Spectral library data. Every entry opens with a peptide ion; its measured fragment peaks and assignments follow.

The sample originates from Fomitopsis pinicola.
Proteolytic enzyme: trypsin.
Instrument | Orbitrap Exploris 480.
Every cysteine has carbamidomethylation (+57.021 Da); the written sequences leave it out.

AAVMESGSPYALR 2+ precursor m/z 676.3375
120.080, 8.0;
129.103, 13.7;
129.802, 6.0;
133.133, 8.0;
136.076, 15.0 Y immonium;
143.081, 31.8 b(2);
147.114, 7.1;
159.113, 8.2;
175.118, 16.9 y(1);
181.096, 6.3;
185.091, 16.5 internal SP;
187.107, 8.3;
197.129, 24.2;
203.102, 13.0;
203.123, 18.6;
213.087, 18.5;
216.099, 10.4;
226.551, 93.3;
231.095, 14.4;
233.095, 11.4 internal ME-CO;
242.150, 47.7 b(3);
261.092, 10.6 internal ME;
348.187, 18.2;
419.223, 22.3;
480.243, 23.2;
490.261, 18.8;
493.220, 6.7;
502.226, 14.3 b(5);
516.221, 30.4;
558.768, 11.4;
572.765, 22.2;
619.353, 40.3 y(5);
629.784, 28.4;
657.791, 7.9;
659.190, 8.0;
663.296, 7.5;
671.305, 23.0;
671.801, 23.6;
680.313, 21.2;
706.391, 13.6 y(6);
710.298, 8.1;
747.403, 12.5;
763.408, 42.3 y(7);
771.367, 10.4;
850.444, 100.0 y(8);
862.429, 27.3;
959.489, 37.5;
961.478, 16.3 y(9)-H2O;
979.486, 86.0 y(9);
989.460, 9.5;
1019.503, 7.7;
1031.431, 18.7;
1110.525, 63.8 y(10);
1112.511, 13.3;
1144.516, 11.7
Confidence: firm

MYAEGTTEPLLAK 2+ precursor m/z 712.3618
121.857, 4.7;
129.103, 10.1 y(1)-H2O;
136.076, 15.8 Y immonium;
174.298, 5.0;
201.087, 9.7 internal AE;
222.096, 14.0;
226.551, 100.0;
253.396, 5.0;
267.116, 70.4 a(2);
277.120, 6.1;
295.113, 24.2 b(2);
331.237, 7.2 y(3);
366.149, 15.2 b(3);
541.371, 26.1 y(5);
542.108, 6.0;
555.042, 6.2;
641.035, 5.5;
771.464, 6.9 y(7);
929.534, 14.9 y(9);
1058.558, 14.1 y(10);
1059.579, 9.6;
1061.527, 8.0;
1111.594, 6.4 y(11)-H2O;
1129.607, 18.5 y(11)
Confidence: firm

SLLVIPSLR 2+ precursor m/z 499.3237
120.081, 19.9;
129.102, 10.2;
173.129, 25.4 a(2);
201.123, 21.8 b(2);
207.803, 9.0;
226.533, 69.7;
226.565, 100.0;
290.204, 8.2;
472.287, 14.9 y(4);
585.376, 18.5 y(5);
651.363, 8.9;
684.440, 15.1 y(6);
740.022, 9.8;
797.525, 10.9 y(7);
916.433, 9.1
Confidence: firm